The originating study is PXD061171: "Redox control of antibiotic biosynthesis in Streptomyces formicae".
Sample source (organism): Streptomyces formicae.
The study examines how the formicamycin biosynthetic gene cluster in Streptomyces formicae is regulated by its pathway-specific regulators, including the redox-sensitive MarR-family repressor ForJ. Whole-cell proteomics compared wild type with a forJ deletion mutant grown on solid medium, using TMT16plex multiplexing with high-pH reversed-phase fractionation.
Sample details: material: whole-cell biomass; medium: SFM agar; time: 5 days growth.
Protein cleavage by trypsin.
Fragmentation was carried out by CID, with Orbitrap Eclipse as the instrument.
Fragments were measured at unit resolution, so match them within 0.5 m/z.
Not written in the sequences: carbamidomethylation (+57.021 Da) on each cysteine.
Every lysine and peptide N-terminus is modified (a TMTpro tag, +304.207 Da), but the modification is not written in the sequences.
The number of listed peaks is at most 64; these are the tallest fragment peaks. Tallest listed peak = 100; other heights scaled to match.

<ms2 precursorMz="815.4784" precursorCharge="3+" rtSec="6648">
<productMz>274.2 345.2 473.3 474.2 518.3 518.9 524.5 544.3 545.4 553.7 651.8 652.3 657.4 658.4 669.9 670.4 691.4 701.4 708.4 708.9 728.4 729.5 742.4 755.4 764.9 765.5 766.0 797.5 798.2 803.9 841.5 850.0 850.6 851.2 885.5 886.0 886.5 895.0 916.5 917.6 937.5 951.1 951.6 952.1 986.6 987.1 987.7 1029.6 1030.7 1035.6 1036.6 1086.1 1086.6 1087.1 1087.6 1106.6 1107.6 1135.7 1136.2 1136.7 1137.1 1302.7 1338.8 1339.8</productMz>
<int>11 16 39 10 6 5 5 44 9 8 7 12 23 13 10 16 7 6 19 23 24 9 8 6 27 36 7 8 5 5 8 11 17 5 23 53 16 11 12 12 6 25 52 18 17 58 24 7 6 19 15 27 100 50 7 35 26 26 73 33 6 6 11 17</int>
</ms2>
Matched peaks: 274.2 -> y2 | 345.2 -> y3 | 473.3 -> y4 | 544.3 -> y5 | 657.4 -> y6 | 728.4 -> y7 | 916.5 -> y9 | 1029.6 -> y10 | 1338.8 -> y13 | 669.9 -> y13^2 | 755.4 -> y15^2 | 691.4 -> b3 | 1035.6 -> b7 | 518.3 -> b7^2 | 1106.6 -> b8 | 1302.7 -> b10 | 651.8 -> b10^2 | 708.4 -> b11^2 | 764.9 -> b12^2 | 895.0 -> b15^2 | 951.1 -> b16^2 | 986.6 -> b17^2 | 1086.6 -> b19^2 | 1135.7 -> b20^2 | 797.5 -> y8-18 | 850.0 -> b14-18^2 | 885.5 -> b15-18^2 | 474.2 -> y4 isotope | 545.4 -> y5 isotope | 658.4 -> y6 isotope | 729.5 -> y7 isotope | 1030.7 -> y10 isotope | 1036.6 -> b7 isotope | 1107.6 -> b8 isotope
Best hit: WSLSTGVAPVLITSALAQAVR
P(correct): 0.99
Lower-ranked matches: n/a
Modifications: only the fixed ones
Monoisotopic mass: 2443.4123 Da
Error: +0.4 ppm
Matched intensity: 51%
Bonds covered: 14 of 20